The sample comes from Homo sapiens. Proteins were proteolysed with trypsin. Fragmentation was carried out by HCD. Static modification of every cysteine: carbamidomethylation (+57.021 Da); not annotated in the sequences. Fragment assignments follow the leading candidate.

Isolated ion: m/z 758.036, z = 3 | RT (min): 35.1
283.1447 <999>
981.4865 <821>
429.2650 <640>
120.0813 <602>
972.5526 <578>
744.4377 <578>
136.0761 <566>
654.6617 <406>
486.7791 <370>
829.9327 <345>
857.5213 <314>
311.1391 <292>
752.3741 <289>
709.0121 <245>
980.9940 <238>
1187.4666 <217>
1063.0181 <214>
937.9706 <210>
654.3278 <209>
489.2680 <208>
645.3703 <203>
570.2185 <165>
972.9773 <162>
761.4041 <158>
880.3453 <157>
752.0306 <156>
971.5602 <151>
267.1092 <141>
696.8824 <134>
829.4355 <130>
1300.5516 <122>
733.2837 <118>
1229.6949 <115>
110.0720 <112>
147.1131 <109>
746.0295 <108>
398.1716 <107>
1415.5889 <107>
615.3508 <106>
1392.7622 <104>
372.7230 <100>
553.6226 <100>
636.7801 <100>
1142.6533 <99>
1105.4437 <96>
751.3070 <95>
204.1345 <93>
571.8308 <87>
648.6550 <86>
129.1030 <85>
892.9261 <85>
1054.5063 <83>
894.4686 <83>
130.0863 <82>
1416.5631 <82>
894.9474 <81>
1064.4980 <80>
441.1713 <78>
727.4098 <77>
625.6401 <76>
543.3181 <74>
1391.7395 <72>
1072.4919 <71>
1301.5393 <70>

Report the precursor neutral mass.
From (m/z − 1.00728) × 3 we get 2271.086 Da.

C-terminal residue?
Lysine, written K.

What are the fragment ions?
y1	147.1131
y2	204.1345
y5	489.2680
y6	645.3703
y7	744.4377
y7++	372.7230
y8	857.5213
y8++	429.2650
y9	972.5526
y9++	486.7791
y10++	543.3181
y11	1142.6533
y11++	571.8308
y12	1229.6949
y12++	615.3508
y13	1392.7622
y13++	696.8824
y14++	761.4041
y15++	829.9327
y17++	937.9706
y18++	981.4865
y18+++	654.6617
y19++	1063.0181
y19+++	709.0121
b2	311.1391
b3	398.1716
b6	751.3070
b7	880.3453
b10	1187.4666
b11	1300.5516
b12	1415.5889
y1-H2O	129.1030
y1-NH3	130.0863
y7-NH3	727.4098
y18-NH3++	972.9773
b19-H2O++	1054.5063
a2	283.1447
precursor-H2O+++	752.0306
int. EH	267.1092
int. SSEH	441.1713
Imm-H	110.0720
Imm-F	120.0813
Imm-Y	136.0761

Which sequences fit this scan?
FYSSEHEYSGLN(+0.98)IVRPSTGK
Confidence: near certain
Alternative assignments: -